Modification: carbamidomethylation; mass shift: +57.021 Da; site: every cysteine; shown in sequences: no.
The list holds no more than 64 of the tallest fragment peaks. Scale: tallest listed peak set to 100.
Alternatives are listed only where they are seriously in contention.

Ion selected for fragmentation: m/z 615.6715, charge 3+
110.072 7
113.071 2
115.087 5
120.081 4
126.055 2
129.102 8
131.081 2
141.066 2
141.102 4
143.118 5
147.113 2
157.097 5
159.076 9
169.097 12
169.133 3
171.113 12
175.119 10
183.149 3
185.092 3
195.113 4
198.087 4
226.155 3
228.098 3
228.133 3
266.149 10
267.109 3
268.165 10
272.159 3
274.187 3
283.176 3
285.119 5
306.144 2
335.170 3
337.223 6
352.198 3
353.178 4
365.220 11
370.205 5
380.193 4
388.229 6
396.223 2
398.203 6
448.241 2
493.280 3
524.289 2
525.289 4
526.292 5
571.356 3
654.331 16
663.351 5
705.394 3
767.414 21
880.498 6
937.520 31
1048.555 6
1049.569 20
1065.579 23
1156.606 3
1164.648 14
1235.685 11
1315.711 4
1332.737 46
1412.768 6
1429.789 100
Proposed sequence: LGTGSPPAVQGLLEHNVR (99%)
Molecular formula: C80H133N25O25; Mass error: +1.2 ppm; Cleavages seen: 15 of 17; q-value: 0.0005; Order not shown by the fragments: L1-G2, G4-S5
Matched peaks:
110.072 → imm. H
131.081 → internal GT-28
141.066 → internal GT-18
141.102 → internal PA-28
143.118 → a2
157.097 → internal SP-28
159.076 → internal GT
169.097 → internal PA
171.113 → b2
175.119 → y1
185.092 → internal SP
195.113 → internal PP
228.133 → internal VQ
266.149 → internal PPA
267.109 → internal EH
268.165 → internal PAV
272.159 → b3
274.187 → y2
365.220 → internal PPAV
380.193 → internal LEH
388.229 → y3
396.223 → internal PAVQ
398.203 → b5-18
493.280 → internal LLEH
524.289 → y9-18^2
525.289 → y4
654.331 → y5
663.351 → b8-18
767.414 → y6
880.498 → y7
937.520 → y8
1048.555 → y9-17
1065.579 → y9
1164.648 → y10
1235.685 → y11
1315.711 → y12-17
1332.737 → y12
1412.768 → y13-17
1429.789 → y13

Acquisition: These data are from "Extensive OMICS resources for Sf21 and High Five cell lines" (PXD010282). Species listed for the study: Spodoptera frugiperda and Trichoplusia ni. Digestion protease: trypsin. Charge deconvolution was applied to those fragments whose charge was readable.